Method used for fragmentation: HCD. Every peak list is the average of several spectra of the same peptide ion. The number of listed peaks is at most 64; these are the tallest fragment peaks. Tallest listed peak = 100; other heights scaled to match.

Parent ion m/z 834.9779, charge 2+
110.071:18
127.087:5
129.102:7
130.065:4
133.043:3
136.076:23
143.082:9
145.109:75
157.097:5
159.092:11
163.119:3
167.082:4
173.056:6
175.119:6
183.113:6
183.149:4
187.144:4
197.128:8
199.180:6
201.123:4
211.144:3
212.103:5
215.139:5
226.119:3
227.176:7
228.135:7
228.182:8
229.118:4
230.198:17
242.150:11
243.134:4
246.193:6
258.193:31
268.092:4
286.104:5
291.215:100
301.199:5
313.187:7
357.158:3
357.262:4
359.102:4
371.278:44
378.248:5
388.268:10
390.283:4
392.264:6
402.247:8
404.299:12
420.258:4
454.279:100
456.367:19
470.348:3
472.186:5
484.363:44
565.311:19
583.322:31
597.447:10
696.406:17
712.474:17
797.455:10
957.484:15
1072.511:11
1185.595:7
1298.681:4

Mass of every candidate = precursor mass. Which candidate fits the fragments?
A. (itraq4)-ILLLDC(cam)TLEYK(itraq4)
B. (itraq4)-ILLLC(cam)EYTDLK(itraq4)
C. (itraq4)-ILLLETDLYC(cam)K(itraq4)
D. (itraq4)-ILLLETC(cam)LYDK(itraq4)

Choice A ((itraq4)-ILLLDC(cam)TLEYK(itraq4)). The number of matched b and y ions is 14 for A, 9 for B, 8 for C and 8 for D.

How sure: confident
Identified fragments: y2 454.279, y1 291.215, intact tag 145.109, b3 484.363, b2 371.278, y3 583.322, b1 258.193, imm. Y 136.076, y3-18 565.311, a3 456.367, b5 712.474, a1 230.198, y4 696.406, y6 957.484, y7 1072.511, y5 797.455, b4 597.447, int(TL-18) 197.128, y8 1185.595, int(LL) 227.176, int(LL-28) 199.180, int(TL) 215.139, int(LD-28) 201.123, int(LD) 229.118, int(LE) 243.134, y9 1298.681, int(TL-28) 187.144, imm. C(cam) 133.043